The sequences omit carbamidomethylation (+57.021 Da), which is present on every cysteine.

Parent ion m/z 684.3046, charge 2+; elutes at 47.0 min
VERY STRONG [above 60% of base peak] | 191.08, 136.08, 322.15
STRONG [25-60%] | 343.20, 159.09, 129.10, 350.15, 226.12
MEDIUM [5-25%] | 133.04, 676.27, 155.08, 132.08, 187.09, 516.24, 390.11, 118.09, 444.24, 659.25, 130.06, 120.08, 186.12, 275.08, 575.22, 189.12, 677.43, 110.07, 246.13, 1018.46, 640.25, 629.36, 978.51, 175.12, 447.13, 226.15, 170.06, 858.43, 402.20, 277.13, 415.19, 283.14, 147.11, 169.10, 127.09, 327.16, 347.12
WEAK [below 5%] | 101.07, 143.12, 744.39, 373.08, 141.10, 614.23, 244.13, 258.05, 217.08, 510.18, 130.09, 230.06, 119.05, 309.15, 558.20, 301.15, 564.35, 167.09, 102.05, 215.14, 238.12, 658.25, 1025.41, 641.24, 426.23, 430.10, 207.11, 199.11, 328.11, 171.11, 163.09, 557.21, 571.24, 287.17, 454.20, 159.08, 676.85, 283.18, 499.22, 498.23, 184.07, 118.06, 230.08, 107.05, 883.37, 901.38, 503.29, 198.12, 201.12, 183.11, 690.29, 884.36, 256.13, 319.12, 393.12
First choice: YWCNDGKTPGAV
Reliability: 99%
Mods: only the fixed ones
Chemical formula: C60H86N16O19S
Theoretical neutral mass: 1366.5976 Da
Error: -2.1 ppm
Cleavages seen: 8 of 11
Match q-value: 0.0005
Protein match: Lysozyme C (LYZ, P61626)
Protein positions: 81-92
Observed mass: 1366.595 Da
Residues whose order the peaks leave open: Y1-W2, G6-K7, P9-G10
Fragment matches: y1+ = 118.09, immonium C(cam) = 133.04, immonium Y = 136.08, immonium W = 159.09, y2-H2O+ = 171.11, y2+ = 189.12, int. PGA = 226.12, int. TPG-H2O = 238.12, int. TPG = 256.13, int. GKT = 287.17, int. DGK = 301.15, a2+ = 322.15, int. TPGA = 327.16, y4+ = 343.20, b2+ = 350.15, int. CND = 390.11, int. DGKT = 402.20, int. NDGK = 415.19, y5-H2O+ = 426.23, y5+ = 444.24, int. CNDG = 447.13, b3+ = 510.18, y7+ = 629.36, y8+ = 744.39, y9+ = 858.43, y10+ = 1018.46, b8+ = 1025.41

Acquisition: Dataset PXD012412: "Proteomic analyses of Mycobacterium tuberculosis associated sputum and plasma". The study covers Mycobacterium tuberculosis and Homo sapiens. Protease used: trypsin. Note that the data were acquired on Q Exactive with HCD fragmentation.